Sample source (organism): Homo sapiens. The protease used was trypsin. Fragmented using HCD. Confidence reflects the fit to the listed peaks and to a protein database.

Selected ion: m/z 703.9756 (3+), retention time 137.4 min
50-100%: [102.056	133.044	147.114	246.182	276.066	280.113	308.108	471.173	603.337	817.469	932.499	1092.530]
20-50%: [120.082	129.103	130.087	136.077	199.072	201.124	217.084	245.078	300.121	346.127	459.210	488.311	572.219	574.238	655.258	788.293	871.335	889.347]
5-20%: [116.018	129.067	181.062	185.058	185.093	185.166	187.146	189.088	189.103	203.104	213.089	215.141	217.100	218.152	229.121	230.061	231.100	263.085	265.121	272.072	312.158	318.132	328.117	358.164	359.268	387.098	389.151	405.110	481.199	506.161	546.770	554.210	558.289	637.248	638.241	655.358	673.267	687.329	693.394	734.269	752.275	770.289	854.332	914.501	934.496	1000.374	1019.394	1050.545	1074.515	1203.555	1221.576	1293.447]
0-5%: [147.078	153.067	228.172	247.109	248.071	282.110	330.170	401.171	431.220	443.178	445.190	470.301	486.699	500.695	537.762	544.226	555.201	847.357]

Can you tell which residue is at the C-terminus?
The residue is lysine (K).

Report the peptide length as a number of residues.
A total of 17 residues.

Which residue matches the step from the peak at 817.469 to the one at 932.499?
The observed gap, 115.030, agrees with the residue mass of aspartate (D), 115.027.

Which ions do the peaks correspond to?
ion	m/z
imm. E	102.056
imm. F	120.082
y1-H2O+	129.103
y1-NH3+	130.087
a1+	133.044
imm. Y	136.077
y1+	147.114
internal TT-H2O	185.093
internal LT-CO	187.146
internal TD-CO	189.088
internal TD-H2O	199.072
internal DL-CO	201.124
internal TT	203.104
internal TE-H2O	213.089
internal LT	215.141
internal TD	217.084
y2-H2O+	228.172
internal DL	229.121
internal TE	231.100
internal DE	245.078
y2+	246.182
internal YT-H2O	247.109
internal C[+57.0215]D-CO	248.071
internal YT	265.121
internal C[+57.0215]D	276.066
a2+	280.113
internal TTD-H2O	300.121
b2+	308.108
internal DLT-H2O	312.158
internal TTD	318.132
internal DTE-H2O	328.117
internal DLT	330.170
internal DTE	346.127
internal DEI	358.164
y3+	359.268
internal EC[+57.0215]D-H2O	387.098
internal C[+57.0215]DL	389.151
internal EC[+57.0215]D	405.110
a3+	443.178
internal LTDE	459.210
y4-H2O+	470.301
b3+	471.173
internal YTTD	481.199
y4+	488.311
internal DTEC[+57.0215]	506.161
y9-H2O++	537.762
a4+	544.226
y9++	546.770
b4-H2O+	554.210
b4+	572.219
y5+	603.337
b5-H2O+	655.258
b5+	673.267
b6-H2O+	770.289
b6+	788.293
y7+	817.469
b7-H2O+	871.335
b7+	889.347
y8+	932.499
b8-H2O+	1000.374
y9-H2O+	1074.515
y9+	1092.530
y10-H2O+	1203.555
y10+	1221.576
b10+	1293.447

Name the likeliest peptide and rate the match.
C[+57.0215]FYTTDTEC[+57.0215]DLTDEIVK, probability 99%

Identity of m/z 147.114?
It is y1+ at m/z 147.114: the last residue (K), charge 1+.